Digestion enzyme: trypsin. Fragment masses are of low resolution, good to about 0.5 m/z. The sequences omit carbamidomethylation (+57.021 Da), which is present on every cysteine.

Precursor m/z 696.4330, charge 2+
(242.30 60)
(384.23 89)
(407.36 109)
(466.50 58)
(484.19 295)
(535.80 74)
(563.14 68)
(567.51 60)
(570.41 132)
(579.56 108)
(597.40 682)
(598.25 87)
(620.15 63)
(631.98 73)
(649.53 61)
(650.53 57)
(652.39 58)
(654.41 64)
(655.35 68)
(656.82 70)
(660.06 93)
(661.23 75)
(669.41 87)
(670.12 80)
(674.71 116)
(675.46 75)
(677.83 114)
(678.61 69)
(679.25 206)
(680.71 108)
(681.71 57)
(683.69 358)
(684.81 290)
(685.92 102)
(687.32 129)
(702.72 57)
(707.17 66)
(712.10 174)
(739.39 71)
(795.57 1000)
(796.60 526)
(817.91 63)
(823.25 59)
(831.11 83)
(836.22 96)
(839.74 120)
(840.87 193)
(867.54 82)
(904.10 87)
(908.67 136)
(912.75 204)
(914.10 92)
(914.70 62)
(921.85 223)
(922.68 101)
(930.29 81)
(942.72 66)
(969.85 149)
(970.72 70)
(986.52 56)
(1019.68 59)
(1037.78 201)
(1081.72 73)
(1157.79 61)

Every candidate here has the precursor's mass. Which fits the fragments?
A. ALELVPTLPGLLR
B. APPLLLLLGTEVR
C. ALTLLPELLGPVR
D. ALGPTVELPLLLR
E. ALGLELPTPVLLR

E - ALGLELPTPVLLR.

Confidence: high, 99%
Marked peaks: 242.30 b3; 384.23 y3-NH3; 466.50 b5-H2O; 484.19 b5; 579.56 y5-H2O or b6-H2O; 597.40 y5 or b6; 687.32 p-H2O++; 795.57 y7; 796.60 y7 iso1; 908.67 y8; 1019.68 y9-H2O; 1037.78 y9